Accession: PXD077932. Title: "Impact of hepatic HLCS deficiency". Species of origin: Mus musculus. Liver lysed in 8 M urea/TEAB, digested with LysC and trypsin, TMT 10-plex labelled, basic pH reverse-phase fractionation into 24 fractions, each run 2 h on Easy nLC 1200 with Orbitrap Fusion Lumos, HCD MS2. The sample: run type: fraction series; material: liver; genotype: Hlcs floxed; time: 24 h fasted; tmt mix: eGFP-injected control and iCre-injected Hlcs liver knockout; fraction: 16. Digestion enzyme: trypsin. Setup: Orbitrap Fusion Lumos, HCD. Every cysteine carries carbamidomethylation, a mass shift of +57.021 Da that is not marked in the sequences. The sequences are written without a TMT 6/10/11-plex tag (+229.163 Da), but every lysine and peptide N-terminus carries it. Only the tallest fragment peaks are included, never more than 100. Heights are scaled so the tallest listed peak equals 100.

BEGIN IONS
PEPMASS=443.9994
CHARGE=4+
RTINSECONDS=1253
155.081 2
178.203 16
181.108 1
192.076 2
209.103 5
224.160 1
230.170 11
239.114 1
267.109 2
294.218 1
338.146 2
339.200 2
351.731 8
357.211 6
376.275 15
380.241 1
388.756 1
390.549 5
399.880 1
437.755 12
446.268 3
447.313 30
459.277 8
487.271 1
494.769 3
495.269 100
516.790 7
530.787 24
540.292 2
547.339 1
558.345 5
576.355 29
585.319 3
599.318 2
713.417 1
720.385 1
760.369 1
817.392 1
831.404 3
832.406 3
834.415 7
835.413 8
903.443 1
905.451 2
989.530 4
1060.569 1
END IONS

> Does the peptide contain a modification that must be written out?
No, nothing to report.

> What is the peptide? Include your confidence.
1. KDGDDAHEAK	near certain, 99%

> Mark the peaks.
int. AH-CO (181.108), int. AH (209.103), y2^2 (224.160), tag ion (230.170), int. HE-CO (239.114), int. HE (267.109), b1^2 (294.218), int. AHE (338.146), b2^2 (351.731), y4^2 (357.211), y1 (376.275), b3^2 (380.241), b7^3 (399.880), b4^2 (437.755), y2 (447.313), b5^2 (495.269), b6^2 (530.787), y3-H2O (558.345), y3 (576.355), b7^2 (599.318), y4 (713.417), b5 (989.530), b6 (1060.569)